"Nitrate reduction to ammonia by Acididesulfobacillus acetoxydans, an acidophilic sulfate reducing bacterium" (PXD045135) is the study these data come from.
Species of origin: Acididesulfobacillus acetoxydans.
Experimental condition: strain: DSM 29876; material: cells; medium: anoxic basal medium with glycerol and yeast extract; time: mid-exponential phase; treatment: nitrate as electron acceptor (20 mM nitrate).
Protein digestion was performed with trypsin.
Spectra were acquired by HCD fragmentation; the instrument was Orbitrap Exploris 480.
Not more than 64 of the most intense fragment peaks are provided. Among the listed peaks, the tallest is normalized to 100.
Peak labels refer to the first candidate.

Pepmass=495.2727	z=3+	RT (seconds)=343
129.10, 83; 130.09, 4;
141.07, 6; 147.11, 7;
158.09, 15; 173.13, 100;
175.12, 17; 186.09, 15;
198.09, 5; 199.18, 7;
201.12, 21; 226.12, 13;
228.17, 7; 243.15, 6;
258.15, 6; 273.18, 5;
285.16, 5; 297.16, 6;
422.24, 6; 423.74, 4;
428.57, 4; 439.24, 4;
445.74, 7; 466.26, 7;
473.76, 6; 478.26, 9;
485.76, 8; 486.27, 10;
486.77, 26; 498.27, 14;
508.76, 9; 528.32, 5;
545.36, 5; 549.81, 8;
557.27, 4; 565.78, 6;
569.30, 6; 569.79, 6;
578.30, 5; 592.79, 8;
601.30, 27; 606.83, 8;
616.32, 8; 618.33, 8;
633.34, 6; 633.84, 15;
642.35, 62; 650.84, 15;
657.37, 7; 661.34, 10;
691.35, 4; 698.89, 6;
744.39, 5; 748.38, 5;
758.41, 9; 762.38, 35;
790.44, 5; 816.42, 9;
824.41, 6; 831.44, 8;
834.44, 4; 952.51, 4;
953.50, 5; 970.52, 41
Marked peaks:
147.11: y1 +K
422.24: y3 +FQ
616.32: y5 +GH
970.52: y8 +PEK
485.76: y8++
549.81: y9++ +K
606.83: y10++ +N
642.35: y11++ +A
428.57: y11+++
698.89: y12++ +L
466.26: y12+++
201.12: b2 +SL
129.10: y1-H2O
130.09: y1-NH3
258.15: y2-NH3
952.51: y8-H2O
633.34: y11-H2O++
633.84: y11-NH3++
173.13: a2
Assignment: SLANKPEKGHFQK
Posterior probability: 0.99
Mods: none
Chemical formula: C66H106N20O19
Calculated monoisotopic mass: 1482.7943 Da
Error: +1.3 ppm
Matched intensity: 50%
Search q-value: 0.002
Protein: Large ribosomal subunit protein uL3 (rplC, A0A8S0WWA4)
Position in protein: 59-71
Species: Acididesulfobacillus acetoxydans
Observed mass: 1482.796 Da
Order taken from the database: P6-K8, G9-H10, F11-Q12